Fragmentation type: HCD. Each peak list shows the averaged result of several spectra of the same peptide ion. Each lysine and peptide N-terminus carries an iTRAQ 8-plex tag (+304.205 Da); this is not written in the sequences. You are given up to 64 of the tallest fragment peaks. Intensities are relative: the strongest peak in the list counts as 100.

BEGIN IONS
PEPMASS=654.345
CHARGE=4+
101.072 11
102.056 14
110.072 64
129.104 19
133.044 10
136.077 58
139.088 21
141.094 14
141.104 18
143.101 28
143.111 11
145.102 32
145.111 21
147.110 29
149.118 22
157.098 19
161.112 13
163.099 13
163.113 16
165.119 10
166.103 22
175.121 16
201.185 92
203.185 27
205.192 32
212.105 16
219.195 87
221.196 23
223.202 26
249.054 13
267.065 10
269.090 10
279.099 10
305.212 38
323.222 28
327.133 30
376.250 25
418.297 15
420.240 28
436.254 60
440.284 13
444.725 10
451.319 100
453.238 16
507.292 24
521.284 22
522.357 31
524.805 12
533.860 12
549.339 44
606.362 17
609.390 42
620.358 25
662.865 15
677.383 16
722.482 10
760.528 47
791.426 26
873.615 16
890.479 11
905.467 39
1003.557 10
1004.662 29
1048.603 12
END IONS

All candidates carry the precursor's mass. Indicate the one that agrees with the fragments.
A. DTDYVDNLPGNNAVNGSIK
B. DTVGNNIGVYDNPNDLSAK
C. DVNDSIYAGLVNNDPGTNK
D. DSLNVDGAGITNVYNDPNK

DTVGNNIGVYDNPNDLSAK, listed as B.

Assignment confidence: 0.99
Fragment matches:
451.319  y1
136.077  imm. Y
609.390  y3
905.467  b6
305.212  tag ion
522.357  y2
327.133  internal DNP
420.240  b1
791.426  b5
620.358  b3
521.284  b2
677.383  b4
1048.603  y7
524.805  y7^2
722.482  y4